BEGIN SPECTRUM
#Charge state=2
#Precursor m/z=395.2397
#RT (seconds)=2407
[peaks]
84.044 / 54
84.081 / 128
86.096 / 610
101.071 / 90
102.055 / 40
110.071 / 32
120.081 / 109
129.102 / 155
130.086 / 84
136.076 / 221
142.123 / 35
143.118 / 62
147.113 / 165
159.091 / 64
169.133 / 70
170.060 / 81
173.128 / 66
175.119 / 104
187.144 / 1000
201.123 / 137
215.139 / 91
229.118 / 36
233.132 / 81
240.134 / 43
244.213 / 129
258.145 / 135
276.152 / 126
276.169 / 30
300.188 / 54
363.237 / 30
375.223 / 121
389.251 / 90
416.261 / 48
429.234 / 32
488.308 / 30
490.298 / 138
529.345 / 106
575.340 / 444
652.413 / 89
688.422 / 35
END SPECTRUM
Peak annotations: immonium E-H2O = 84.044; immonium K-NH3 = 84.081; immonium L/I = 86.096; immonium E = 102.055; y1-H2O+ = 129.102; y1-NH3+ = 130.086; y1+ = 147.113; internal-IS-CO = 173.128; a2+ = 187.144; internal-IS = 201.123; b2+ = 215.139; internal-VE = 229.118; y2-H2O+ = 258.145; y2+ = 276.152; y3+ = 375.223; internal-SLVE = 429.234; y4+ = 488.308; y5+ = 575.340; y6+ = 688.422
Candidate sequences:
* TISLVEK [high, 99%]
Mods: none
Chemical formula: C35H64N8O12
Error: +0.6 ppm
Explained intensity: 67%
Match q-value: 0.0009
Protein match: Tryptophanyl-tRNA synthetase (EHI_110680, C4LUB5)
Residues: 168-174

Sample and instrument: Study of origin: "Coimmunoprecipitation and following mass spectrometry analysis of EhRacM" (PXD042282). The analysed material came from Entamoeba histolytica HM-1:IMSS. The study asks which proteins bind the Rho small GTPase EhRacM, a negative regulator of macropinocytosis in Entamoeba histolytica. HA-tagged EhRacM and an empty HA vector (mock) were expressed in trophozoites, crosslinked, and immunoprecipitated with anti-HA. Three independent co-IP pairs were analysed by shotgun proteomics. For digestion, trypsin was used. Data acquired on Orbitrap Fusion Lumos.